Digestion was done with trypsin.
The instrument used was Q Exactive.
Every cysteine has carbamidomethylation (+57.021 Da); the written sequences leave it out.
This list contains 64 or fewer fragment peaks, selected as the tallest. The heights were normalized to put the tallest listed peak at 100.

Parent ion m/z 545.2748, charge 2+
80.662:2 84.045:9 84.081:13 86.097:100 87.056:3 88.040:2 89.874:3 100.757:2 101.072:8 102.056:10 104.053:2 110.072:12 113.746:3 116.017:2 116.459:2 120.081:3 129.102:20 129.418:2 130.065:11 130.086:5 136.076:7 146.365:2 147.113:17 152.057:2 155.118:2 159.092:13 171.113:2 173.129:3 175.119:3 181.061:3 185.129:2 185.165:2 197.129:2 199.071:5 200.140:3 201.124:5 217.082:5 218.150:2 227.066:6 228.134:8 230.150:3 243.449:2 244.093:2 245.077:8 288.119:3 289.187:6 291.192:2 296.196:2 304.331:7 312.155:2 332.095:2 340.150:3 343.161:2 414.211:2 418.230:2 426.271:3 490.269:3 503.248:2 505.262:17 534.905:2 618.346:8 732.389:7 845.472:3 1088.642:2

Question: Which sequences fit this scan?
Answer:
1. EDINISEAAK (confidence 99%)

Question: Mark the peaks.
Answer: 86.097 immonium L/I, 129.102 y1-H2O, 505.262 y5, 147.113 y1, 84.081 immonium K-NH3, 102.056 a1, 84.045 immonium E-H2O, 245.077 b2, 618.346 y6, 228.134 internal IN, 732.389 y7, 227.066 b2-H2O, 289.187 y3, 201.124 y2-NH3, 130.086 y1-NH3, 217.082 a2, 200.140 y2-H2O, 288.119 internal SEA, 340.150 b3-H2O, 87.056 immonium N, 845.472 y8, 218.150 y2, 88.040 immonium D, 343.161 internal DIN, 418.230 y4

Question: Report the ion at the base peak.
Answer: What appears at m/z 86.097 is immonium L/I, namely the immonium ion of leucine or isoleucine.

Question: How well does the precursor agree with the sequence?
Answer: +0.1 ppm, based on a calculated m/z of 545.2748.

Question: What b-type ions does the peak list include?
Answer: b2.

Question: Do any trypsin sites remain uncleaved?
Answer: Zero.